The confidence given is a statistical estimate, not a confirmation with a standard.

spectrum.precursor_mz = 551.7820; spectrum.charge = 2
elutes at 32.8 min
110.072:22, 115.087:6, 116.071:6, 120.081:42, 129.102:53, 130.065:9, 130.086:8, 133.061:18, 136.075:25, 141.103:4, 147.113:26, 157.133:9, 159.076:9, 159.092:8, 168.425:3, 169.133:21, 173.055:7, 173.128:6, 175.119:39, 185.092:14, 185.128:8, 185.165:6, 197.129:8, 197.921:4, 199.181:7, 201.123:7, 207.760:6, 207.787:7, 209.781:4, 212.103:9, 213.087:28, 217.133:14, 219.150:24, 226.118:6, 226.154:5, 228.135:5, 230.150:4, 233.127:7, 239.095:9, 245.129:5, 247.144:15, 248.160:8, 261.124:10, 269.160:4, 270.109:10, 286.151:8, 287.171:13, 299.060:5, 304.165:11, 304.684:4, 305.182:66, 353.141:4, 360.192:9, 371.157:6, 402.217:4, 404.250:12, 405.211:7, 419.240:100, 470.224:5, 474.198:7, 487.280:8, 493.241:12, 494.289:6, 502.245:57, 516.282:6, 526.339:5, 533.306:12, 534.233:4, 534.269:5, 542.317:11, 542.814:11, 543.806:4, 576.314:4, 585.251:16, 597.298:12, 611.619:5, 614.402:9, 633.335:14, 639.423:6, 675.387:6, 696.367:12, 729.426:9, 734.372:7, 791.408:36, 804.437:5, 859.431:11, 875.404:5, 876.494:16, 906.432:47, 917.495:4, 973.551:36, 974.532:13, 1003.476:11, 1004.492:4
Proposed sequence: VPDGTVDPFR
Reliability: near certain, 99%
Competing matches: none in contention
Modified residues: none | Monoisotopic mass: 1101.5455 Da | Precursor error: +3.6 ppm | Explained intensity: 35% | Bonds covered: 7 of 9 | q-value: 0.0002 | Neutral mass: 1101.549 Da | Residues whose order the peaks leave open: G4-T5, P8-F9
Peaks accounted for: {"175.119": "y1", "419.240": "y3", "534.269": "y4", "633.335": "y5", "791.408": "y7", "906.432": "y8", "1003.476": "y9", "502.245": "y9++", "197.129": "b2", "470.224": "b5", "402.217": "y3-NH3", "493.241": "y9-H2O++", "169.133": "a2", "270.109": "internal PDG", "371.157": "internal PDGT", "585.251": "internal PDGTVD", "120.081": "imm(F)"}

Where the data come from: The protein sample was treated with trypsin for digestion. Spectra were recorded on Q Exactive using HCD fragmentation.